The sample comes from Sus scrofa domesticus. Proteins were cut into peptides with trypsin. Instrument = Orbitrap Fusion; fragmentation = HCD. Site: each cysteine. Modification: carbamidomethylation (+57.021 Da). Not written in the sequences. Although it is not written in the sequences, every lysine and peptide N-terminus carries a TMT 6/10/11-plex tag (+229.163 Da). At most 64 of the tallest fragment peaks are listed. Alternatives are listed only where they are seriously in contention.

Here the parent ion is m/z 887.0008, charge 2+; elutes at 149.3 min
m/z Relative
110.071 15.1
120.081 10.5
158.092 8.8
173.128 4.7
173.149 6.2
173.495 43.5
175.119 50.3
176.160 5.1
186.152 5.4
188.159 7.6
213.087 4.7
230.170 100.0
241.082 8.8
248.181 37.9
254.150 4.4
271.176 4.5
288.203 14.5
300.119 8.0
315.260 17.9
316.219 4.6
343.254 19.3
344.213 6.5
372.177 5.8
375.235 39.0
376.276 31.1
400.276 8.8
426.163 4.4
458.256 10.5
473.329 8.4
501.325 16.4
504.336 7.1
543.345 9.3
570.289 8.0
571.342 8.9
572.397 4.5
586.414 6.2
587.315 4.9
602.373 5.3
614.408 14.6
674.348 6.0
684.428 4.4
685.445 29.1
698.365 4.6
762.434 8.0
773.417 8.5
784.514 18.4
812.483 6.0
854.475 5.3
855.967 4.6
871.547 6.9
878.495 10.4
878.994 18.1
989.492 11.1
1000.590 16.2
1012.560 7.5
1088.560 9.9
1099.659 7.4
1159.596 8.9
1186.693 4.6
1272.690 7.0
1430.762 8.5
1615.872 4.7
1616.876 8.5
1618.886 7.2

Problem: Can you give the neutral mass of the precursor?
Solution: Taking the proton mass 1.00728 off the m/z and then multiplying by 2 gives 1771.987 Da.

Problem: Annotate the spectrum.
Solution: 175.119 is y1 +R | 288.203 is y2 +L | 375.235 is y3 +S | 587.315 is y5 +PD | 674.348 is y6 +S | 773.417 is y7 +V | 989.492 is y9 +SE | 1088.560 is y10 +V | 1159.596 is y11 +A | 1272.690 is y12 +L | 1430.762 is y14 +GT | 343.254 is b1 +L | 400.276 is b2 +G | 501.325 is b3 +T | 614.408 is b4 +L | 685.445 is b5 +A | 784.514 is b6 +V | 871.547 is b7 +S | 1000.590 is b8 +E | 1099.659 is b9 +V | 1186.693 is b10 +S | 158.092 is y1-NH3 | 271.176 is y2-NH3 | 570.289 is y5-NH3 | 315.260 is a1 | 473.329 is a3 | 586.414 is a4 | 878.495 is precursor-NH3 2+ | 213.087 is int. PD | 300.119 is int. SPD | 230.170 is cleaved tag | 878.994 is precursor-NH3 2+ isotope

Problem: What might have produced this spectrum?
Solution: LGTLAVSEVSPDSLR (confident, 99%)

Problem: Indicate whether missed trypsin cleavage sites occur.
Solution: No site was missed.

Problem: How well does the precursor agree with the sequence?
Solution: Calculated m/z: 887.0014; error: -0.7 ppm.

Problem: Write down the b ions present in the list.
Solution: b1, b2, b3, b4, b5, b6, b7, b8, b9 and b10.

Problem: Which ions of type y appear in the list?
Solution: y1, y2, y3, y5, y6, y7, y9, y10, y11, y12 and y14.